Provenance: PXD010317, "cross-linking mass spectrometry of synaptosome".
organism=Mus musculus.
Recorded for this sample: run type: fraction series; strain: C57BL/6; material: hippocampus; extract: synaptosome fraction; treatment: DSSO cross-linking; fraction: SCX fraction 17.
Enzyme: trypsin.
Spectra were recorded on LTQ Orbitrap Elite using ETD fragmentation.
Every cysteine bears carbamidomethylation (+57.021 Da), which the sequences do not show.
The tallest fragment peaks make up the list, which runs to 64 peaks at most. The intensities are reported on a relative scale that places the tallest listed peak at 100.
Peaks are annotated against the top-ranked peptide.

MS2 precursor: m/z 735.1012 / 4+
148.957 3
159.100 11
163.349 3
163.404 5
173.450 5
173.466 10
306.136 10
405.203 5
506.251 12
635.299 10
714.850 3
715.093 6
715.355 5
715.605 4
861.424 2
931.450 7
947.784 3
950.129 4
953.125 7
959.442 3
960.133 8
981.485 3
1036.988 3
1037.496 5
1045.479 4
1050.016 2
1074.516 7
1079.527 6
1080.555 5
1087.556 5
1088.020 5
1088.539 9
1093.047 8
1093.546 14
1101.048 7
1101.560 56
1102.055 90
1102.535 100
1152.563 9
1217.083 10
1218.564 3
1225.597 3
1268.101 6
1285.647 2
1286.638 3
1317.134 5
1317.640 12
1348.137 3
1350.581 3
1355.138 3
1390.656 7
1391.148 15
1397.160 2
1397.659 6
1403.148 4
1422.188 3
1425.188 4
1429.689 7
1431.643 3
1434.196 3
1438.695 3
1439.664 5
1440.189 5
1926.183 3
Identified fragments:
- 159.100: z1
- 306.136: z2
- 405.203: z3
- 506.251: z4
- 635.299: z5
- 931.450: z24+++
- 1152.563: c20++
- 1217.083: c21++
- 1317.134: c23++
- 1390.656: c24++
- 1317.640: c23++ isotope
- 1391.148: c24++ isotope
First choice: EVWSEGLGYADVENRVPCKPETVM(ox)R (confidence 90%)
Mods: oxidation on M24
Share of listed intensity explained: 19%
From protein: Serine beta-lactamase-like protein LACTB, mitochondrial (Lactb, Q9EP89)
Residues: 135-159
Precursor neutral mass: 2936.376 Da